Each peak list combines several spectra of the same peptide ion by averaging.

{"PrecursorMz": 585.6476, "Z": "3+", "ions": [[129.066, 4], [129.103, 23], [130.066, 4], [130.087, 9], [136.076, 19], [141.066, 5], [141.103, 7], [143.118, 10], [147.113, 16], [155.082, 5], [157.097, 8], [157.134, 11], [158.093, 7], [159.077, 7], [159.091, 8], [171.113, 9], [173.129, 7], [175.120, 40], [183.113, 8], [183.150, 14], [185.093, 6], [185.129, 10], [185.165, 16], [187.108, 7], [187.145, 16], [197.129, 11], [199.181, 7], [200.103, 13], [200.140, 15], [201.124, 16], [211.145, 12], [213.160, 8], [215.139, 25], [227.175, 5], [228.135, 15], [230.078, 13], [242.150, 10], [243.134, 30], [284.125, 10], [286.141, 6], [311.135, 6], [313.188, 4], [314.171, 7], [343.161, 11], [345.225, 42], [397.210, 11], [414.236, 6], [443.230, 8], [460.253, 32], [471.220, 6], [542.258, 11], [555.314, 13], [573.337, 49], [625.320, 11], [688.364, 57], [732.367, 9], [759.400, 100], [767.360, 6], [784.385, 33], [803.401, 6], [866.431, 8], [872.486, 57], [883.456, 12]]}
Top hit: IEAQLNDVIADLDAVR
Probability correct: 0.99
PTMs: none; Molecular formula: C75H127N21O27; Share of listed intensity explained: 70%; Bond coverage: 11 of 15; Organism: Escherichia coli; Residues whose order the peaks leave open: I1-E2, Q4-L5, N6-D7, A14-V15
Assigned peaks: 175.12 [y1] | 345.23 [y3] | 460.25 [y4] | 573.34 [y5] | 688.36 [y6] | 759.40 [y7] | 872.49 [y8] | 243.13 [b2] | 314.17 [b3] | 555.31 [b5] | 784.39 [b7] | 883.46 [b8] | 158.09 [y1-17] | 443.23 [y4-17] | 767.36 [b7-17] | 866.43 [b8-17] | 215.14 [a2] | 143.12 [int. AV-28] | 157.13 [int. IA-28] | 171.11 [int. AV] | 185.13 [int. IA] | 185.17 [int. VI-28] | 200.10 [int. AQ] | 200.14 [int. LN-28] | 213.16 [int. VI] | 228.14 [int. LN] | 230.08 [int. ND] | 242.15 [int. QL] | 286.14 [int. DAV] | 313.19 [int. AQL] | 343.16 [int. LND] | 471.22 [int. QLND]

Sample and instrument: The sample was prepared from Escherichia coli. Tandem mass spectra were obtained by HCD.